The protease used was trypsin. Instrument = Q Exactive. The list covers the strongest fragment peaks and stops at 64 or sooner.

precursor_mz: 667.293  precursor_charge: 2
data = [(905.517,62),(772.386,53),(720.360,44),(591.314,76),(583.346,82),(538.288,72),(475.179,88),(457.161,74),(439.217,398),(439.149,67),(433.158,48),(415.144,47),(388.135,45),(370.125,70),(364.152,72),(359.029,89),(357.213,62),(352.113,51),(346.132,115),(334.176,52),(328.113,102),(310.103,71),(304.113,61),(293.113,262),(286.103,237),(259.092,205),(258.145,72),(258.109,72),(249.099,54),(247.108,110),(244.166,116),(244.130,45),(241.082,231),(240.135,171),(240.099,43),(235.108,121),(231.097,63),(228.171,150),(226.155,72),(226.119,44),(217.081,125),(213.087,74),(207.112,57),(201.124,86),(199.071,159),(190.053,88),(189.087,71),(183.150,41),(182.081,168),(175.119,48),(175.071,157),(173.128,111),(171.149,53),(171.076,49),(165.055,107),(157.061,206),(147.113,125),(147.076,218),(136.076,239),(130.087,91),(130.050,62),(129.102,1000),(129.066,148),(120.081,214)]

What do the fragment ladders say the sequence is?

For precursor m/z 667.293 and charge 2+: neutral mass 1332.571 Da.

The y series is read from the C-terminus and starts from water plus a proton (19.018):
y1 182.081: +163.063 = Y
y3 439.217: +257.136 = a mass that would fit A + W, or E + K, or R + T
y4 538.288: +99.071 = V
y6 772.386: +234.098 = a mass that would fit A + Y, or F + S, or H + P
MH+ - last y ion: 561.19 = an unresolved gap

b-ion ladder, read starting at the N-terminus, from a single proton (1.007):
b2 175.071: +174.064 = a mass that would fit A + C, or S + S
b3 304.113: +129.042 = E
b4 433.158: +129.045 = E

Joining the ladders at b 433.158 and y 772.386: 129.04 = E

Putting the steps together: [gap 174.064]EEE[gap 234.098]V[gap 257.136]Y. This is not a full sequence.

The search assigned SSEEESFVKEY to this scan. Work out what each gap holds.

The gap of 174.064 is SS, calculated 174.064.
The gap of 234.098 is SF, calculated 234.100.
The gap of 257.136 is KE, calculated 257.138.
Total: 1332.572 Da calculated, 1332.571 Da from the precursor.

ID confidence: near certain
Ions assigned: 120.081 (Imm-F); 136.076 (Imm-Y); 147.076 (a2); 157.061 (b2-H2O); 175.071 (b2); 182.081 (y1); 286.103 (b3-H2O); 293.113 (y2-H2O); 304.113 (b3); 334.176 (y5-H2O++); 357.213 (int. VKE); 364.152 (int. ESF); 370.125 (int. EEE-H2O); 388.135 (int. EEE); 415.144 (b4-H2O); 433.158 (b4); 439.217 (y3); 538.288 (y4); 772.386 (y6)